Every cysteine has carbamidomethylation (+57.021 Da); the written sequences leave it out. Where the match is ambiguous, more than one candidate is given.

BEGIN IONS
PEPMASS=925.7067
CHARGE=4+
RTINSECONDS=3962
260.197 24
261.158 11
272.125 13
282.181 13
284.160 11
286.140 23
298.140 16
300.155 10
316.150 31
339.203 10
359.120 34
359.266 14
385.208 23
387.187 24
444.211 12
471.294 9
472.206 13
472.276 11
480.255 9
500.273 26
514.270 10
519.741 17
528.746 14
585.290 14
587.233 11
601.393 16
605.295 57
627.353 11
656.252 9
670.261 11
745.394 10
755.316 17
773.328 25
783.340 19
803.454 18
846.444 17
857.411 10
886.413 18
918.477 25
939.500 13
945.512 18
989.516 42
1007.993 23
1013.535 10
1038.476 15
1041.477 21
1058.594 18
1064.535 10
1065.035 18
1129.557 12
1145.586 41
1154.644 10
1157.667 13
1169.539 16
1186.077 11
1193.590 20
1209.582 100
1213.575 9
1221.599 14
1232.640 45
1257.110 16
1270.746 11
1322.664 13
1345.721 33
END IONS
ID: NEDLDSVLSTLAANELGECSHVIGSVADSDELVIK
Estimated confidence: near certain, 99%
Molecular formula: C155H255N41O61S
Monoisotopic mass: 3698.7833 Da
Precursor error: +3.9 ppm
Explained intensity: 45%
Cleavages seen: 18 of 34
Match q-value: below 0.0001
From protein: Phosphoribosylformylglycinamidine synthase (purL, B6EH08)
Position in protein: 942-976
Observed mass: 3698.798 Da
Order not shown by the fragments: N1-D3, S6-V7, S9-L11, N14-E15, G17-V22, G24-V26, S29-D30, E31-L32, I34-K35
Interpreted peaks: y2 = 260.197, int VAD = 286.140, int LDS-H2O = 298.140, int ELG = 300.155, int LDS = 316.150, b3 = 359.120, y3 = 359.266, a4 = 444.211, b4 = 472.206, b5 = 587.233, y5 = 601.393, b6-H2O = 656.252, b7-H2O = 755.316, b7 = 773.328, y7 = 803.454, b8 = 886.413, y8 = 918.477, y9 = 989.516, y19 2+ = 1007.993, y20 2+ = 1064.535, y20 2+ iso1 = 1065.035, b22-NH3 2+ = 1169.539, y22 2+ = 1186.077, y23 2+ = 1221.599, y12 = 1232.640, y24 2+ = 1257.110, y13 = 1345.721

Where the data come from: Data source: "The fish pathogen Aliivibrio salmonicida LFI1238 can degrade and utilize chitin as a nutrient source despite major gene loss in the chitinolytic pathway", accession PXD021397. The biological source of the sample is Aliivibrio salmonicida LFI1238. The sample: strain: LFI1238; medium: minimal medium with 1% beta-chitin as sole carbon source; time: mid-exponential phase. Enzyme: trypsin. Tandem mass spectra were obtained on Q Exactive by means of HCD fragmentation.